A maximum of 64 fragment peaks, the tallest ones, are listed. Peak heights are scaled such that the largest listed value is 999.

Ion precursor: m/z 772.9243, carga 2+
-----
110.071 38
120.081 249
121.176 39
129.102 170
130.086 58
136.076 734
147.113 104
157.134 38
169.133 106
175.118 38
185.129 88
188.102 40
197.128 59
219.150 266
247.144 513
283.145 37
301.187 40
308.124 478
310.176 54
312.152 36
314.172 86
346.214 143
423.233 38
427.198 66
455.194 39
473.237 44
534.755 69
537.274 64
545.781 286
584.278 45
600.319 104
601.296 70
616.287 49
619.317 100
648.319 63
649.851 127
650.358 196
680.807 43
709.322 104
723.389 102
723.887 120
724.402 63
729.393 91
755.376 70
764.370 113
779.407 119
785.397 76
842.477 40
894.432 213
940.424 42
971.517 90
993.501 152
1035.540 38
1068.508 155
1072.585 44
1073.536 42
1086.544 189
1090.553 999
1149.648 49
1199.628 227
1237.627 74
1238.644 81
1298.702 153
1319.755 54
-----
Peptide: VFVLDELKQYYK
Assignment confidence: confident
Formula: C75H113N15O20 | Precursor error: +3.5 ppm | Species: Cellulophaga lytica | Measured neutral mass: 1543.834 Da | Residues the ladder does not order: none
Fragment ions: 136.08: Y immonium | 247.14: b2 | 219.15: a2 | 120.08: F immonium | 1199.63: y9 | 1086.54: y8 | 129.10: y1-H2O | 1298.70: y10 | 346.21: b3 | 649.85: y10++ | 723.89: y11++ isotope | 147.11: y1 | 600.32: y9++ | 723.39: y11++ | 729.39: y5 | 971.52: y7 | 601.30: y4 | 130.09: y1-NH3 | 310.18: y2 | 584.28: y4-NH3 | 473.24: y3 | 842.48: y6
Likely also present: SGYFPVDELNTFR, 2+, precursor 772.87. Ions: 175.12: y1 | 308.12: b3 | 423.23: y3 | 455.19: b4 | 537.27: y4 | 650.36: y5 | 779.41: y6 | 894.43: y7 | 993.50: y8 | 1090.55: y9 | 1237.63: y10

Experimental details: The study covers Cellulophaga lytica and Pseudosulfitobacter pseudonitzschiae. Sample conditions: material: cells from agar colonies; medium: RMAR agar (1.2% agar). Cleaved with trypsin. Recorded with HCD fragmentation (instrument: Orbitrap Exploris 480).